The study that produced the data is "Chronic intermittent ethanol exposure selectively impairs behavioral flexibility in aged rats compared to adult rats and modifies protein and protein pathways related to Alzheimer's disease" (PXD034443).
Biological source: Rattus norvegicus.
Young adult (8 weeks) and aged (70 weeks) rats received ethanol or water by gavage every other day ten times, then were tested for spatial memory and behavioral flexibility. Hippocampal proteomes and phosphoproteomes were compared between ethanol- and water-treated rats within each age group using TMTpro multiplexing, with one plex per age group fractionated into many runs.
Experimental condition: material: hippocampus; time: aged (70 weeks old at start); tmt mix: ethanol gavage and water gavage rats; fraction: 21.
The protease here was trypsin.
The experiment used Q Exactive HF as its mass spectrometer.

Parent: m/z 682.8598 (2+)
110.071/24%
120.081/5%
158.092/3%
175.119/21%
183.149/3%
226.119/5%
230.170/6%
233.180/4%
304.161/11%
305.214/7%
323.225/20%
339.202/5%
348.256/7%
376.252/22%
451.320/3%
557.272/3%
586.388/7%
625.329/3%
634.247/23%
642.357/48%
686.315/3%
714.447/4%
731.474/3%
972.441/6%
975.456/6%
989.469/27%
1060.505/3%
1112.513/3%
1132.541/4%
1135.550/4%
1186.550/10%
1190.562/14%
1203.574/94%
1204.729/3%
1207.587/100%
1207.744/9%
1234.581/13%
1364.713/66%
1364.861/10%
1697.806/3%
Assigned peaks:
* 175.119 = y1
* 304.161 = y2
* 989.469 = y7
* 376.252 = b1
* 586.388 = b3
* 714.447 = b4
* 158.092 = y1-NH3
* 634.247 = y4-NH3
* 972.441 = y7-NH3
* 348.256 = a1
* 1364.713 = parent
* 339.202 = internal-PIQ
* 557.272 = internal-PIQW(+31.99)
* 686.315 = internal-PIQW(+31.99)E
* 305.214 = cleaved tag
Peptide: (+304.21)-APIQW(+31.99)EER, 90%
Molecular formula: C54[13C]7H94N14[15N]2O19
Error: -0.5 ppm
Bond coverage: 5 of 7
Organism: Rattus norvegicus
Order taken from the database: P2-I3, W5-E6